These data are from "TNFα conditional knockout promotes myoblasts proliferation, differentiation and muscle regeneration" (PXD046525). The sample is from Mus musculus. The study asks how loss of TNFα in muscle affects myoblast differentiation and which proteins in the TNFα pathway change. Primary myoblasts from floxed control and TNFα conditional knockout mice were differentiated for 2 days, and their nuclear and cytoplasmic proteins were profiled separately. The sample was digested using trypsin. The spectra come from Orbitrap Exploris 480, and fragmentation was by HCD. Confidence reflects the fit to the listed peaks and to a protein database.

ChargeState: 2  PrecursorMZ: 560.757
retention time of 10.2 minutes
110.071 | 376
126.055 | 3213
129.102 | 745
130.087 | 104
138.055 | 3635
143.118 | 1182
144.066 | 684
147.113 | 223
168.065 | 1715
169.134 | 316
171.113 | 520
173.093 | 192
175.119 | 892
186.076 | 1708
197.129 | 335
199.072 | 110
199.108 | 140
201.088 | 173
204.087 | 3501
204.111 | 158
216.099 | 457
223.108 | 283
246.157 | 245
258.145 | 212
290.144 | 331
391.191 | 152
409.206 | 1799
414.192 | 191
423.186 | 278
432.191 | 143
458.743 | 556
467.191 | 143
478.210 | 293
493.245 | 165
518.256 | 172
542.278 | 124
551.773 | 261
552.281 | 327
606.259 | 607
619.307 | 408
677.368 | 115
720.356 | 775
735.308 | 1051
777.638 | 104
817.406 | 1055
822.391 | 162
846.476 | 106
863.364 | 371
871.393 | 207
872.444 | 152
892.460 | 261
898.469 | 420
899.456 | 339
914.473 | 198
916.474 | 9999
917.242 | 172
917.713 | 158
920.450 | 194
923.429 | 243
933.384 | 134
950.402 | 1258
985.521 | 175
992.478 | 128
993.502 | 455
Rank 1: GISQEQCEAR
ID confidence: very high, 99%
Bonds covered: 7 of 9
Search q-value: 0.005
From protein: Lysosomal alpha-glucosidase (Gaa, P70699)
Location: 97-106
Observed mass: 1119.499 Da
Order taken from the database: G1-I2, C7-E8
Interpreted peaks:
a(2)	143.118
b(2)	171.113
y(1)	175.119
y(2)	246.157
b(3)	258.145
y(7)-H2O(2+)	423.186
y(7)(2+)	432.191
y(8)-NH3(2+)	467.191
y(4)	478.210
y(5)	606.259
y(6)	735.308
y(7)	863.364
y(8)-NH3	933.384
y(8)	950.402